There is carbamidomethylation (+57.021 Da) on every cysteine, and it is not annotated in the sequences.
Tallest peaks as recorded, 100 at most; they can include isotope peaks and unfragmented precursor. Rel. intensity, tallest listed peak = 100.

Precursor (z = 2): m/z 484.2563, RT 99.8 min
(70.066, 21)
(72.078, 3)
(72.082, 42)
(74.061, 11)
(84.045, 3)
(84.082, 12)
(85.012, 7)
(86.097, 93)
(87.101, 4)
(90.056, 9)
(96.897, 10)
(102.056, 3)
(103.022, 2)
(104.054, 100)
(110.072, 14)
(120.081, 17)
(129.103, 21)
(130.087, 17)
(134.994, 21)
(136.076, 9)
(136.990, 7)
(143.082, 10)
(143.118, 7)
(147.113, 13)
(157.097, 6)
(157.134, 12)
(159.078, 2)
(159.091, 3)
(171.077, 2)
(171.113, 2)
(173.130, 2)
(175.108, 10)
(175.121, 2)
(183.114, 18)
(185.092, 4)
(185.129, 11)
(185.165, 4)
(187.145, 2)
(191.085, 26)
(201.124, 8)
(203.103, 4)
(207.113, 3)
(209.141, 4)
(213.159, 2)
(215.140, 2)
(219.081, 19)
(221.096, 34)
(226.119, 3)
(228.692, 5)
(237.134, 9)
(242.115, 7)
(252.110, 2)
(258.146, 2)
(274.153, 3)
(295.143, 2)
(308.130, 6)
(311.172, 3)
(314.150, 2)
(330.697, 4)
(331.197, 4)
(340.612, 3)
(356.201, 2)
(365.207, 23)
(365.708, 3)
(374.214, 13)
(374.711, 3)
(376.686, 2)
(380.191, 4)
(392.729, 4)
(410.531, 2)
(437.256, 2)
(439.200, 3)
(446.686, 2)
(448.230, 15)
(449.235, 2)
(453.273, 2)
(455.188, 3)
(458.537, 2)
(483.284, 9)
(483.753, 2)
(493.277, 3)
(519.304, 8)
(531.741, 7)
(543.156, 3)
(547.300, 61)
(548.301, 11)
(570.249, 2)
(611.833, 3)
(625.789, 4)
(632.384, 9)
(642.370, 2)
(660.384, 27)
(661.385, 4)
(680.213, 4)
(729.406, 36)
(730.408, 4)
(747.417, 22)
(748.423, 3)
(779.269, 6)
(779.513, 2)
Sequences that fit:
#1 HVGPGVLSMA, 98%
Mods: none
Explained intensity: 68%
Backbone bonds with an ion: 6 of 9
Taxon: Mus musculus
Measured neutral mass: 966.498 Da
Matched peaks:
- 70.066: immonium P
- 72.082: immonium V
- 86.097: immonium L/I
- 87.101: immonium L/I+i
- 90.056: y1
- 104.054: immonium M
- 110.072: immonium H
- 129.103: internal-VG-CO
- 157.097: internal-VG
- 173.130: internal-LS-CO
- 183.114: internal-LS-H2O
- 185.165: internal-VL-CO
- 191.085: internal-SM-CO
- 201.124: internal-LS
- 209.141: a2
- 213.159: internal-VL
- 219.081: internal-SM
- 221.096: y2
- 237.134: b2
- 274.153: b6²⁺
- 308.130: y3
- 311.172: internal-VGPG
- 330.697: b7²⁺
- 365.207: b8-H2O²⁺
- 365.708: b8-H2O²⁺+i
- 374.214: b8²⁺
- 374.711: b8²⁺+i
- 448.230: b5
- 449.235: b5+i
- 519.304: a6
- 547.300: b6
- 548.301: b6+i
- 642.370: b7-H2O
- 660.384: b7
- 661.385: b7+i
- 729.406: b8-H2O
- 730.408: b8-H2O+i
- 747.417: b8
- 748.423: b8+i

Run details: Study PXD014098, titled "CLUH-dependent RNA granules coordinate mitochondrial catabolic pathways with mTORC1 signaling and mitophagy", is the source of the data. The sample material stems from Mus musculus. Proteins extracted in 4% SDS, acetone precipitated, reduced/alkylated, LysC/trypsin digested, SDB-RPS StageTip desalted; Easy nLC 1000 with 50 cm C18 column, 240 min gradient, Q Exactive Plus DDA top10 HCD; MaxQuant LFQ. enzyme=trypsin. Fragmentation type: HCD.